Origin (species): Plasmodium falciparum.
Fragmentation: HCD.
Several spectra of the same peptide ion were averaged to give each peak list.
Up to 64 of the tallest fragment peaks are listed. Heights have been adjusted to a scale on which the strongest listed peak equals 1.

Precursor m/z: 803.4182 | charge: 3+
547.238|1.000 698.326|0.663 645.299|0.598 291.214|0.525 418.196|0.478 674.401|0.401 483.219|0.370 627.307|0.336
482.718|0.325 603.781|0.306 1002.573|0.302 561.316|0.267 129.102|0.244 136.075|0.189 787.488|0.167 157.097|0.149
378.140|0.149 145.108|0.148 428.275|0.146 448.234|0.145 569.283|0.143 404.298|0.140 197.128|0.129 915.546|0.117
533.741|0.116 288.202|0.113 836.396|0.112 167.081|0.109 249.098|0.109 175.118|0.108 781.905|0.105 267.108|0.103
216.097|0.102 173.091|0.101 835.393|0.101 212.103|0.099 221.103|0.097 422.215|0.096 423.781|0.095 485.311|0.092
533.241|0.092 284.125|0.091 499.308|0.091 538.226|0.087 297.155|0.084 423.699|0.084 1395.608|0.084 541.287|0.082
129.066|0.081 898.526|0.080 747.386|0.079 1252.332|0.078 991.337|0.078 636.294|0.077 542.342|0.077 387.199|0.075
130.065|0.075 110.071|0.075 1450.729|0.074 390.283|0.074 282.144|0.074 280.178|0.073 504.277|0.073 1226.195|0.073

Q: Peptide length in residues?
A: 18 residues long.

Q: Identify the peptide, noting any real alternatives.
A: [+144.1021]-NYFEHEELTVSQLLLC[+57.0215]LR
Assignment confidence: 0.99
Runners-up: none close

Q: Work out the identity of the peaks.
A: [(110.07, "imm(H)"), (136.08, "imm(Y)"), (145.11, "whole tag"), (175.12, "y1"), (216.10, "int SQ"), (249.10, "int EH-H2O"), (267.11, "int EH"), (288.20, "y2"), (387.20, "int LLC[+57.0215]"), (418.20, "b5++"), (422.22, "b2"), (448.23, "y3"), (482.72, "b6++"), (483.22, "b6++ isotope"), (538.23, "b7-H2O++"), (541.29, "a3"), (547.24, "b7++"), (561.32, "y4"), (569.28, "b3"), (603.78, "b8++"), (645.30, "b9-H2O++"), (674.40, "y5"), (698.33, "b4"), (787.49, "y6"), (835.39, "b5"), (898.53, "y7-NH3"), (915.55, "y7"), (1002.57, "y8")]

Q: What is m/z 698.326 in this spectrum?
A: m/z 698.326 is assigned as b4, that is, the first 4 residues (NYFE), charge 1+.

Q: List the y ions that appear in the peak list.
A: y1, y2, y3, y4, y5, y6, y7 and y8.

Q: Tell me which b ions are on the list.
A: b2, b3, b4, b5, b6, b7 and b8.